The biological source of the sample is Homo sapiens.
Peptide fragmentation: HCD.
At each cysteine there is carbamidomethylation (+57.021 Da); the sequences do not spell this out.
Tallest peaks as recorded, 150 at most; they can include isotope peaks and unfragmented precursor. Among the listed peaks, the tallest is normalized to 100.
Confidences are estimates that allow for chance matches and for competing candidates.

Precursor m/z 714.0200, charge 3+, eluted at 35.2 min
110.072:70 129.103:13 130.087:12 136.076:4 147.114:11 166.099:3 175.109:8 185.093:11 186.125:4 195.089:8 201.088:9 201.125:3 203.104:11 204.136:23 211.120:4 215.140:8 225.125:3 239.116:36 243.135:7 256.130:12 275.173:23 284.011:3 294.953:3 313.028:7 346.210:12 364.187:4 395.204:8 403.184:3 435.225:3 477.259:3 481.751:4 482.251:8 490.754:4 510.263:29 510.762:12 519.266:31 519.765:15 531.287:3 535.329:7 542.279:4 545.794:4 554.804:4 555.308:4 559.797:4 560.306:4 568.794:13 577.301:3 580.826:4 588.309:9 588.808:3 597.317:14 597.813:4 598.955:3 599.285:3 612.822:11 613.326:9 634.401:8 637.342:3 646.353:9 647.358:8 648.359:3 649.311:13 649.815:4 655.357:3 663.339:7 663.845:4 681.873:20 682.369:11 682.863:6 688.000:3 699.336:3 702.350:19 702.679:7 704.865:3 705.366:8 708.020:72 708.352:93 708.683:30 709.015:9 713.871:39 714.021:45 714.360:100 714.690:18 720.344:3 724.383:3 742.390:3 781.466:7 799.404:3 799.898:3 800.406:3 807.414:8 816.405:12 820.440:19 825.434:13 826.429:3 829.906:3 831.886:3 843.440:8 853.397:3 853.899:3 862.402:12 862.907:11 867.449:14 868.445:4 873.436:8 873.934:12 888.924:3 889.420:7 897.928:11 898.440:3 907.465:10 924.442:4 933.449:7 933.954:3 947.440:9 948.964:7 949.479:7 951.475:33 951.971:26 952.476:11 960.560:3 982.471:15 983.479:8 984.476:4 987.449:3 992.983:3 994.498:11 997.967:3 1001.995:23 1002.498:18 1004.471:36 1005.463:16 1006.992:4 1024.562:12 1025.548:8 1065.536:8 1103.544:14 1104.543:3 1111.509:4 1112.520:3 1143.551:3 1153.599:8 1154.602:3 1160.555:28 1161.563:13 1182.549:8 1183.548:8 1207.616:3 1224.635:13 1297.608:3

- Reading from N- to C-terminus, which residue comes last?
  K, that is, lysine.

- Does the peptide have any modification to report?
  No modification to report.

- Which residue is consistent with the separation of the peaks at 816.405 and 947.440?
  Taking the difference yields 131.035, in agreement with methionine (M), residue mass 131.040.

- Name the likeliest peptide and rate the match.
  HTGVFLSTHGVGMNGNNAAAGK (99%)

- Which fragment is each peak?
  {"110.072": "imm H", "129.103": "y1-H2O", "130.087": "y1-NH3", "147.114": "y1", "186.125": "y2-H2O", "195.089": "int HG", "201.125": "int LS", "204.136": "y2", "211.120": "a2", "239.116": "b2", "275.173": "y3", "346.210": "y4", "395.204": "b4", "481.751": "b9-H2O²⁺", "490.754": "b9²⁺", "510.263": "b10-H2O²⁺", "510.762": "b10-H2O²⁺ M+1", "519.266": "b10²⁺", "519.765": "b10²⁺ M+1", "531.287": "y6", "542.279": "b5", "559.797": "b11-H2O²⁺", "568.794": "b11²⁺", "588.309": "b12-H2O²⁺", "588.808": "b12-H2O²⁺ M+1", "597.317": "b12²⁺", "637.342": "b6-H2O", "649.311": "y14²⁺", "649.815": "y14²⁺ M+1", "655.357": "b6", "702.350": "y8", "708.020": "p-H2O³⁺", "708.352": "p-H2O³⁺ M+1", "708.683": "p-H2O³⁺ M+2", "709.015": "p-H2O³⁺ M+3", "714.021": "p³⁺", "714.360": "p³⁺ M+1", "714.690": "p³⁺ M+2", "724.383": "b7-H2O", "742.390": "b7", "816.405": "y9", "825.434": "b8-H2O", "843.440": "b8", "853.397": "b17-H2O²⁺", "853.899": "b17-H2O²⁺ M+1", "862.402": "b17²⁺", "862.907": "b17²⁺ M+1", "873.436": "y18²⁺", "873.934": "y18²⁺ M+1", "888.924": "b18-H2O²⁺", "889.420": "b18-NH3²⁺", "897.928": "b18²⁺", "924.442": "b19-H2O²⁺", "933.449": "b19²⁺", "933.954": "b19²⁺ M+1", "947.440": "y10", "951.475": "y20²⁺", "951.971": "y20²⁺ M+1", "952.476": "y20²⁺ M+2", "987.449": "y11-NH3", "992.983": "y21-H2O²⁺", "1001.995": "y21²⁺", "1002.498": "y21²⁺ M+1", "1004.471": "y11", "1103.544": "y12", "1104.543": "y12 M+1", "1160.555": "y13", "1161.563": "y13 M+1", "1297.608": "y14"}

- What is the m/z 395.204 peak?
  m/z 395.204 = b4; the first 4 residues (HTGV), charge 1+.

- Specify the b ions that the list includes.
  b2, b4, b5, b6, b7, b8, b9, b10, b11, b12, b17, b18 and b19.